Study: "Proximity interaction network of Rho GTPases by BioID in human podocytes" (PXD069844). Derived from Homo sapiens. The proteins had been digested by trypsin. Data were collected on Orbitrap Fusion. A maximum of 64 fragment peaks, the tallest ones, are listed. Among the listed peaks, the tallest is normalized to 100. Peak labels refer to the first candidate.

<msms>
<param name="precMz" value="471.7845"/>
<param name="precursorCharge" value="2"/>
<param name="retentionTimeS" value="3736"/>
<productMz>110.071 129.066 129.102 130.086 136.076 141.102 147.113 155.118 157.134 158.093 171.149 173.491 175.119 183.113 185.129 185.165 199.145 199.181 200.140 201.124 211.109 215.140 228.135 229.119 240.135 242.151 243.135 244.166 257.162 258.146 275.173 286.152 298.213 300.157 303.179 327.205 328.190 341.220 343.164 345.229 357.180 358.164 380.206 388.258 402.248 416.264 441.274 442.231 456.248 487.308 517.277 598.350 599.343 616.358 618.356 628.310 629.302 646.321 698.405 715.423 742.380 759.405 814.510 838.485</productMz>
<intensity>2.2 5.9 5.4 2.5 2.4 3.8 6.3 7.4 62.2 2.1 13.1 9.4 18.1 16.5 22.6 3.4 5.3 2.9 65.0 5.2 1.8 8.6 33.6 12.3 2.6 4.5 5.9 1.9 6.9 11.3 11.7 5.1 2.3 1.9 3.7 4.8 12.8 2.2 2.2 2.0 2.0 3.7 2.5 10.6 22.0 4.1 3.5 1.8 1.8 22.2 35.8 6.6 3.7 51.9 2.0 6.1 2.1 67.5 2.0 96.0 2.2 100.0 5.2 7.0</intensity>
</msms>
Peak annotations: [(147.113, "y1 +K"), (275.173, "y2 +Q"), (388.258, "y3 +I"), (244.166, "y4++ +V"), (814.510, "y7 +VVE"), (129.066, "b2 +GA"), (228.135, "b3 +V"), (327.205, "b4 +V"), (456.248, "b5 +E"), (129.102, "y1-H2O"), (130.086, "y1-NH3"), (257.162, "y2-H2O"), (258.146, "y2-NH3"), (598.350, "y5-H2O"), (599.343, "y5-NH3"), (698.405, "y6-NH3"), (200.140, "a3"), (328.190, "internal VVE"), (341.220, "internal VIQ"), (441.274, "internal VEVI")]
Ranking:
#1 GAVVEVIQK (prob. 0.99)
Elemental formula: C42H75N11O13 | Theoretical neutral mass: 941.5546 Da | From protein: SH3 and PX domain-containing protein 2B (SH3PXD2B, A1X283) | Residues: 245-253 | Precursor neutral mass: 941.554 Da | Order taken from the database: G1-A2
Another precursor seems to contribute: AIIEDVQR (2+, m/z 472.26): y1 175.119, b2 185.129, b3 298.213, y2 303.179, y3 402.248, y4 517.277, y5 646.321, y6 759.405